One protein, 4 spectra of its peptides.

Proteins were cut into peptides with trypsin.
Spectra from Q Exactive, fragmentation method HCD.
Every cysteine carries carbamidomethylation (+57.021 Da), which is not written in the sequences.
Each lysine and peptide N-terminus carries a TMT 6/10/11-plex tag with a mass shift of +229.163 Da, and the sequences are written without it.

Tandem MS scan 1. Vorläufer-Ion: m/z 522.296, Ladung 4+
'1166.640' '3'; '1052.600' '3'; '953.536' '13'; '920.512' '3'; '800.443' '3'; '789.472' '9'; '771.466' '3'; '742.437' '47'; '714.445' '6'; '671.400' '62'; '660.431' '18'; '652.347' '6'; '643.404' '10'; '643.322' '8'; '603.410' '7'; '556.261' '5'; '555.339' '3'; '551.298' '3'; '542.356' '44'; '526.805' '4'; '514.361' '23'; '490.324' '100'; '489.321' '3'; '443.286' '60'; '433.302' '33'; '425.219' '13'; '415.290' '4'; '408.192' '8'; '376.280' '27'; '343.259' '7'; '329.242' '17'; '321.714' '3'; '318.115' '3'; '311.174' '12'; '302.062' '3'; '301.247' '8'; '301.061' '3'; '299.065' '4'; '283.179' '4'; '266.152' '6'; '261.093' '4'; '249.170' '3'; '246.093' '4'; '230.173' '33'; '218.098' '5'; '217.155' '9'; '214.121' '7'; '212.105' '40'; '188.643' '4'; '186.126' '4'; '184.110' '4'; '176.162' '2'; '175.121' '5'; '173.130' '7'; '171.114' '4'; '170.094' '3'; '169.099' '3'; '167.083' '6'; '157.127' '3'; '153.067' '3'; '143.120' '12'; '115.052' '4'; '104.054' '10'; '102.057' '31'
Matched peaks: y1 376.28, y1^2 188.64, y2 433.30, y2^2 217.16, y3 490.32, y4 603.41, y5 660.43, y6 789.47, y7 920.51, b1 329.24, b2 443.29, b3 542.36, b4 671.40, b5 742.44, b7 953.54, b8 1052.60, b9 1166.64, y5-17 643.40, y6-18 771.47, a1 301.25, a2 415.29, a3 514.36, a5 714.45, int(GG) 115.05, int(GL-28) 143.12, int(AP) 169.10, int(GL) 171.11, int(PN-28) 184.11, int(NV-28) 186.13, int(PN) 212.11, int(NV) 214.12, int(NM-28) 218.10, int(NM) 246.09, int(ME) 261.09, int(PNV) 311.17, int(MEG) 318.12, int(PNVN) 425.22, int(PNVNM) 556.26, imm E 102.06, imm M 104.05, whole tag 230.17
Top candidate: VNVEAPNVNMEGLGGK, probability 99%

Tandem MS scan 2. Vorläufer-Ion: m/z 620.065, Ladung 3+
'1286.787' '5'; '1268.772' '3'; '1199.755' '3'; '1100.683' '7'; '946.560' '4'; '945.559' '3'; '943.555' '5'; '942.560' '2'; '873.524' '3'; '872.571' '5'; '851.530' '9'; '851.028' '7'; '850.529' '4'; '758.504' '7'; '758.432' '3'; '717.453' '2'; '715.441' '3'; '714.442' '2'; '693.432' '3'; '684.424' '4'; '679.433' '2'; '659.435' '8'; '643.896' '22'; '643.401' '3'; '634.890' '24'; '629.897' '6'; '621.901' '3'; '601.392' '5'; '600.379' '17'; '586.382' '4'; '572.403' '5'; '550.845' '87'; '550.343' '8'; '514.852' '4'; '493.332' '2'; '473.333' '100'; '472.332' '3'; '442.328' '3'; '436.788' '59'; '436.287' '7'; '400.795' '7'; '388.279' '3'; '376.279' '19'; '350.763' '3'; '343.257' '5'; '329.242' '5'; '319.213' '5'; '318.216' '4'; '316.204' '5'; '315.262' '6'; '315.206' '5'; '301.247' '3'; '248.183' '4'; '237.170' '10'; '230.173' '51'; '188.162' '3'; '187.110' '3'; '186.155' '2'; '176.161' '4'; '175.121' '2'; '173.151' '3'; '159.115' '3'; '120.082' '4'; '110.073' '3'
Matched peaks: y1 376.28, y2 473.33, y2^2 237.17, y3 572.40, y4 659.44, y5 758.50, b1 343.26, b2^2 350.76, b4 872.57, b4^2 436.79, b5^2 493.33, b6 1100.68, b6^2 550.85, b7 1199.76, b7^2 600.38, b8 1286.79, b8^2 643.90, b9^2 693.43, b8-18 1268.77, b8-18^2 634.89, b9-18^2 684.42, a1 315.26, int(VS-28) 159.12, int(VS) 187.11, int(KGDI) 643.40, whole tag 230.17
Top candidate: IKGDIDVSVPK, probability 99%

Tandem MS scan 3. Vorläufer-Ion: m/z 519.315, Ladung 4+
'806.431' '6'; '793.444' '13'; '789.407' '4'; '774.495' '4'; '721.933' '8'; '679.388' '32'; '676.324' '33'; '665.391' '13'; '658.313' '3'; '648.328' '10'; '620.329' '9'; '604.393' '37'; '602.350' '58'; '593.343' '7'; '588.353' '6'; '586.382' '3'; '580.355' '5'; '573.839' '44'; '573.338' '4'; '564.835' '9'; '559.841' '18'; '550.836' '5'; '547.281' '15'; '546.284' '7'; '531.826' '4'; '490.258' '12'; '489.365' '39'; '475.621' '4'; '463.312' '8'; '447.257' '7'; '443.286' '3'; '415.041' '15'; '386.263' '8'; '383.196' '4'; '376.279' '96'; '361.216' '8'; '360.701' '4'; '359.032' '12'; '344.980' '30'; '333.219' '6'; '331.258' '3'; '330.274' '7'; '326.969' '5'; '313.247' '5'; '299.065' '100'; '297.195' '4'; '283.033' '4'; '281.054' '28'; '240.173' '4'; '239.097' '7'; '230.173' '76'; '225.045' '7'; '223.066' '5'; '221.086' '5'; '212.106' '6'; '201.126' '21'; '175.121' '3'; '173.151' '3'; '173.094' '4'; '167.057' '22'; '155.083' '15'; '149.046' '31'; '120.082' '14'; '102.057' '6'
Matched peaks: y1 376.28, y2 489.37, y3 604.39, y5 774.50, b1 361.22, b2 490.26, b3 547.28, b4 676.32, b5 789.41, b6^2 573.84, b7^2 602.35, b9^2 679.39, b11^2 793.44, y3-18 586.38, b4-18 658.31, b6-18^2 564.84, b7-18^2 593.34, a1 333.22, a4 648.33, int(GP) 155.08, int(GPG) 212.11, int(PGID) 383.20, imm E 102.06, whole tag 230.17
Top candidate: MEGELKGPGIDIK, probability 99%

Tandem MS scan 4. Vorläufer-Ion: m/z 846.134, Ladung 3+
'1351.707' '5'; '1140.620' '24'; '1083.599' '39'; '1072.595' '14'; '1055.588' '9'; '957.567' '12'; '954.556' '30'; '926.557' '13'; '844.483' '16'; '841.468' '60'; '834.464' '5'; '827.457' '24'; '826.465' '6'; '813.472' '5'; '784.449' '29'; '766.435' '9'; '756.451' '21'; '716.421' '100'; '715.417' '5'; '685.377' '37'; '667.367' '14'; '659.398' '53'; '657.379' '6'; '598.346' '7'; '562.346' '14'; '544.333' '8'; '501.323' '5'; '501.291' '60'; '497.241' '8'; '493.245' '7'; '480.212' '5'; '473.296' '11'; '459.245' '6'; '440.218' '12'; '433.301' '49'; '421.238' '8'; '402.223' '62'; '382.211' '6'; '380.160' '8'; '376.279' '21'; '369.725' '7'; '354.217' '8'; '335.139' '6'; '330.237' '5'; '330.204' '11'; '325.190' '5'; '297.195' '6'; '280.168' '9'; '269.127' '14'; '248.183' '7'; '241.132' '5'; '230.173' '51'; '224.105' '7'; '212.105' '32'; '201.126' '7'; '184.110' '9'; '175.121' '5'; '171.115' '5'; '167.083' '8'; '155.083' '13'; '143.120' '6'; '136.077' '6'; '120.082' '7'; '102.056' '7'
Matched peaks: y1 376.28, y2 433.30, y3 562.35, y4 659.40, y4^2 330.20, y5 716.42, y6 844.48, y7 957.57, y8 1072.60, b2 402.22, b3 501.29, b4 598.35, b5 685.38, b6 784.45, b7 841.47, b8 954.56, b9 1083.60, b10 1140.62, b12 1351.71, y3-18 544.33, y6-18 826.47, y6-17 827.46, b5-18 667.37, b6-18 766.44, a3 473.30, a5 657.38, a6 756.45, a7 813.47, a8 926.56, int(GL-28) 143.12, int(GP) 155.08, int(GL) 171.12, int(PN-28) 184.11, int(PN) 212.11, int(GPN) 269.13, int(PNI) 325.19, int(GPNI) 382.21, int(PNID) 440.22, imm E 102.06, whole tag 230.17
Top candidate: GDVPSVGLEGPNIDLQGPEGK, probability 99%

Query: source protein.
AHNAK nucleoprotein (Ahnak, E9Q616, Mus musculus).